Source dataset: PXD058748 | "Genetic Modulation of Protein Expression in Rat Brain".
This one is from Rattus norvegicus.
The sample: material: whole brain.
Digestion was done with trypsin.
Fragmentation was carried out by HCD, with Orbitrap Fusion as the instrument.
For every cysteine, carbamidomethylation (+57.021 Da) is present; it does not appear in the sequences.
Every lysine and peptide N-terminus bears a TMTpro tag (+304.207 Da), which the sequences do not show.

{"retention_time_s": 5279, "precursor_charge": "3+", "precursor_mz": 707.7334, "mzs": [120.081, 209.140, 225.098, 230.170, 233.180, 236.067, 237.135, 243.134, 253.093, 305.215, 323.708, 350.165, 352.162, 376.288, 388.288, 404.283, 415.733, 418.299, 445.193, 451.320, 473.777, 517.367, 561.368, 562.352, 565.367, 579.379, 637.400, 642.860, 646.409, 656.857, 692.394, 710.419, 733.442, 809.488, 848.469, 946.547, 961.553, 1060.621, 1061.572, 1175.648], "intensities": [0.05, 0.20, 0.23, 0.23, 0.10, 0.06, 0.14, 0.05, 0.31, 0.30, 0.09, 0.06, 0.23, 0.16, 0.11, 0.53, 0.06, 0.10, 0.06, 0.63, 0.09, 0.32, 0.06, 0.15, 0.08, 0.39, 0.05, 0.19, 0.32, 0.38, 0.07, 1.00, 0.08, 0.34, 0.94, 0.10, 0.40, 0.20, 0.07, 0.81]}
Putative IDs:
  VLESDLVDHVMQK, 0.99
Mods: only the fixed ones
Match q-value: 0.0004
Organism: Rattus norvegicus
Identified fragments:
451.32: y(1)
579.38: y(2)
710.42: y(3)
809.49: y(4)
946.55: y(5)
473.78: y(5)^2+
1061.57: y(6)
404.28: b(1)
517.37: b(2)
646.41: b(3)
733.44: b(4)
848.47: b(5)
961.55: b(6)
1060.62: b(7)
1175.65: b(8)
656.86: b(9)^2+
561.37: y(2)-H2O
562.35: y(2)-NH3
376.29: a(1)
209.14: int HV-CO
225.10: int DH-CO
237.14: int HV
243.13: int LE
253.09: int DH
352.16: int VDH
445.19: int LESD
305.22: cleaved tag